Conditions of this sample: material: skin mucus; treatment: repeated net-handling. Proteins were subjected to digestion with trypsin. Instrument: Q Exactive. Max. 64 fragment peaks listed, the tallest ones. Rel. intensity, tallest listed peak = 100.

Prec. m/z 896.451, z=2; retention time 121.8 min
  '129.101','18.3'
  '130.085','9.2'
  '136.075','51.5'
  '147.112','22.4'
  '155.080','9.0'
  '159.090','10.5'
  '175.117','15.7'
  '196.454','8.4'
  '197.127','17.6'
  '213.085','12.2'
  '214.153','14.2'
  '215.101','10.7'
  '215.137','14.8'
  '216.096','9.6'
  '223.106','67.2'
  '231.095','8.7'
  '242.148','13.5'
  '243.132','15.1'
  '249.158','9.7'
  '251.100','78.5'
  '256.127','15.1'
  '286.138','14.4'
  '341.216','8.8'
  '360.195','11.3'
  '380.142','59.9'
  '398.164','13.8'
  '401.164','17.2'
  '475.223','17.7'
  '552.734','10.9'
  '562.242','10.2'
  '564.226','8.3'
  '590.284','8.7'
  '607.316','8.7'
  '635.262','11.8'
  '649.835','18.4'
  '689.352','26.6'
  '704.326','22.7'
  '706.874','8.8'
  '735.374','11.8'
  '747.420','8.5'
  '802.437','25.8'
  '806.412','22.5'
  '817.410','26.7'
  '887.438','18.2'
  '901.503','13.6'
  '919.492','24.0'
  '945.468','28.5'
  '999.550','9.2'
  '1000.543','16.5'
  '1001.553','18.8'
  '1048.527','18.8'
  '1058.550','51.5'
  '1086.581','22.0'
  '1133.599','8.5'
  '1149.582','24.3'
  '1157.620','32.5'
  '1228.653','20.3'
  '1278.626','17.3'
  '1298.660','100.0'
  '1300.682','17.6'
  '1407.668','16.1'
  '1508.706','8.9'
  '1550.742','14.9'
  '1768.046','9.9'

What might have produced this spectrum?
1. DGLDYAVLQLNTEGQR 0.99

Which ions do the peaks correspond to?
mz,ion
175.117,y1
360.195,y3
590.284,y5
704.326,y6
817.410,y7
945.468,y8
1058.550,y9
1157.620,y10
1228.653,y11
286.138,b3
401.164,b4
564.226,b5
635.262,b6
887.438,precursor-H2O^2+
341.216,internal-VLQ
136.075,Y immonium
Likely interfering peptide: VDATEETELAQEFGVR (2+), giving b2 215.101, y5 607.316, y6 735.374, y7 806.412, y8 919.492, y9 1048.527, y10 1149.582, y11 1278.626, y12 1407.668, y13 1508.706